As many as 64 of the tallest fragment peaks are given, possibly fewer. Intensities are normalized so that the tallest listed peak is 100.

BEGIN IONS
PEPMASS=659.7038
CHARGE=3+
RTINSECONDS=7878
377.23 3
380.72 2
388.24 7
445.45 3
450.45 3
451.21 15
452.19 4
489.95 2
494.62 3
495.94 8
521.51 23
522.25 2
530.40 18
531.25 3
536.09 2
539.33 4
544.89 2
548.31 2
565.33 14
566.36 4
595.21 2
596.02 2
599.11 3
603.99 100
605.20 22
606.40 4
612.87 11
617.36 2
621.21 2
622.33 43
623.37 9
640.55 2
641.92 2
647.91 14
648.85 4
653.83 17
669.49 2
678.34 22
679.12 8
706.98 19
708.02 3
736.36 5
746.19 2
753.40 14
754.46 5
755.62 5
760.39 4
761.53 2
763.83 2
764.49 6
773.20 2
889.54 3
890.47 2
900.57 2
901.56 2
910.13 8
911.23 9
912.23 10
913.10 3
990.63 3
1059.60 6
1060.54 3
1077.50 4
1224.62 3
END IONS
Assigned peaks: 451.21: y1+; 565.33: y2+; 622.33: y3+; 753.40: y4+; 377.23: y4++; 900.57: y5+; 544.89: y7++; 760.39: b4+; 889.54: b5+; 990.63: b6+; 495.94: b6++; 1077.50: b7+; 539.33: b7++; 1224.62: b8+; 612.87: b8++; 678.34: b9++; 706.98: b10++; 763.83: b11++; 548.31: y2-NH3+; 736.36: y4-NH3+; 1059.60: b7-H2O+; 530.40: b7-H2O++; 603.99: b8-H2O++; 653.83: p-H2O+++; 452.19: y1+ iso1; 566.36: y2+ iso1; 623.37: y3+ iso1; 754.46: y4+ iso1; 761.53: b4+ iso1; 890.47: b5+ iso1; 1060.54: b7-H2O+ iso1
Best candidate: (+304.21)-TLQLETSFMGNK(+304.21)
ID confidence: 99%
Mods: a TMTpro tag on the N-terminus and a TMTpro tag on K12 | Molecular formula: C75[13C]14H147N17[15N]4O26S | Mass error: -0.1 ppm | Cleavages seen: 8 of 11 | Precursor neutral mass: 1976.090 Da | Order not shown by the fragments: T1-L4

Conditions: This one is from Homo sapiens. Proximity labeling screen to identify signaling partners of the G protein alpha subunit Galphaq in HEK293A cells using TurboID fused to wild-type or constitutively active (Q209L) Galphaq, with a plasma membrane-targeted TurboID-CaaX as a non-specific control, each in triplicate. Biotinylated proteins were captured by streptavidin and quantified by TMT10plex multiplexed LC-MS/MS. Sample conditions: strain: HEK293A; material: cells; extract: streptavidin pulldown of biotinylated proteins; multiplexed conditions: Galphaq(Q209L)-TurboID, Galphaq(wild type)-TurboID, TurboID-CaaX control. Digestion enzyme: trypsin. Fragmentation by CID; spectra measured on Orbitrap Fusion. Fragment masses are of low resolution, good to about 0.5 m/z.